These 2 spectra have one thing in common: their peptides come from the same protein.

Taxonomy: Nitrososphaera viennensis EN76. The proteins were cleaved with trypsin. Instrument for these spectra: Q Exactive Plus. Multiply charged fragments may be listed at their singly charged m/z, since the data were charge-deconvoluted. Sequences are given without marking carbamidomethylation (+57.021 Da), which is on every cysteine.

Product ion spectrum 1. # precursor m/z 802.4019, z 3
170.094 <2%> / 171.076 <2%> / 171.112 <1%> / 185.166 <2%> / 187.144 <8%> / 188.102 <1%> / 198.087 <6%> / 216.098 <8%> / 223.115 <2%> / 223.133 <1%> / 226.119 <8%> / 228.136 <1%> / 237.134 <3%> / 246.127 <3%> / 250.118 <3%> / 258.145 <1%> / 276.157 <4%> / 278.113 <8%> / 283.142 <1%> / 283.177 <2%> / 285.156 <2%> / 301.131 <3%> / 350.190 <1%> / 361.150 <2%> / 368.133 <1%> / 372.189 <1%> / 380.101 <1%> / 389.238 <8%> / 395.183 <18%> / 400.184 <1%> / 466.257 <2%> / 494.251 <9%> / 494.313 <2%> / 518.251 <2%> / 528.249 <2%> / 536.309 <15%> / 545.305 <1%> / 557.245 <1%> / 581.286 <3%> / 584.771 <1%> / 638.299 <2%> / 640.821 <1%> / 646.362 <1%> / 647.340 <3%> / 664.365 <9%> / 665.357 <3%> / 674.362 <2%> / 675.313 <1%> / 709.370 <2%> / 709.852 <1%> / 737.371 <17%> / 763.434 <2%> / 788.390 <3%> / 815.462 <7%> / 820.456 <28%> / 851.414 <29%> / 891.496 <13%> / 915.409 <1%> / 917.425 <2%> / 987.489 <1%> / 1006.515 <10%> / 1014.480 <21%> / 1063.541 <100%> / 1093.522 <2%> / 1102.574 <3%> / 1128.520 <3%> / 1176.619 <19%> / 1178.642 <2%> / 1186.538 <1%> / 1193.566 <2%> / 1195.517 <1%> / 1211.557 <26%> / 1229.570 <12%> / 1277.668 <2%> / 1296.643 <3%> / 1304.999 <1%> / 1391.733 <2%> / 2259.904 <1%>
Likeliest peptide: WAHVSGVNYNTIGDAGVQFLEK (prob. 0.98)
Fragment matches: 171.112 [internal IG], 188.102 [internal NT-CO], 198.087 [internal NT-H2O], 216.098 [internal NT], 228.136 [internal VQ], 237.134 [internal HV], 250.118 [internal NY-CO], 258.145 [y2-H2O], 276.157 [y2], 278.113 [internal NY], 285.156 [internal GVQ], 389.238 [y3], 395.183 [b3], 466.257 [a4], 494.251 [b4], 536.309 [y4], 581.286 [b5], 638.299 [b6], 646.362 [y5-H2O], 647.340 [y5-NH3], 664.365 [y5], 737.371 [b7], 763.434 [y6], 820.456 [y7], 851.414 [b8], 891.496 [y8], 1006.515 [y9], 1014.480 [b9], 1063.541 [y10], 1128.520 [b10], 1176.619 [y11], 1211.557 [b11-H2O], 1229.570 [b11], 1277.668 [y12], 1391.733 [y13]

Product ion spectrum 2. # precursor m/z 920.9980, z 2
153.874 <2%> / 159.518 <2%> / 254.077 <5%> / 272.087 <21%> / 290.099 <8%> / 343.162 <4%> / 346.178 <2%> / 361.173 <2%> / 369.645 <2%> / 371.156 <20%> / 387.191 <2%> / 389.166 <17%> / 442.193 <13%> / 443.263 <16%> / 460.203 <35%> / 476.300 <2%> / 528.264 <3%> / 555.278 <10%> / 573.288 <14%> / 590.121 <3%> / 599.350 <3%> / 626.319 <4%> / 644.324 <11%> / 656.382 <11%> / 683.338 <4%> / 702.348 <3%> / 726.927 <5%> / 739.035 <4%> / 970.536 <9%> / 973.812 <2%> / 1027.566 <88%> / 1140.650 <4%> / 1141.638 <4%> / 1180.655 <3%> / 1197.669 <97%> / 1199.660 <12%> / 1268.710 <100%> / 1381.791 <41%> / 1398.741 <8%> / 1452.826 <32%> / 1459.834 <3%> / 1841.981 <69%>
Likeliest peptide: DSSVALAGIGNSIGRPQAK (prob. 0.99)
Fragment matches: 272.087 [b3-H2O], 290.099 [b3], 361.173 [a4], 371.156 [b4-H2O], 389.166 [b4], 442.193 [b5-H2O], 443.263 [y4], 460.203 [b5], 555.278 [b6-H2O], 573.288 [b6], 626.319 [b7-H2O], 644.324 [b7], 656.382 [y6], 683.338 [b8-H2O], 970.536 [y9], 1027.566 [y10], 1140.650 [y11], 1180.655 [y12-NH3], 1197.669 [y12], 1268.710 [y13], 1381.791 [y14], 1398.741 [b15], 1452.826 [y15]

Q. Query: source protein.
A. Phosphomevalonate dehydratase large subunit (NVIE_012770, A0A060HQS0).

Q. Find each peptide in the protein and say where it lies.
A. WAHVSGVNYNTIGDAGVQFLEK (43-64), DSSVALAGIGNSIGRPQAK (209-227).

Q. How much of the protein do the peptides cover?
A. 11% (41 of 388 residues).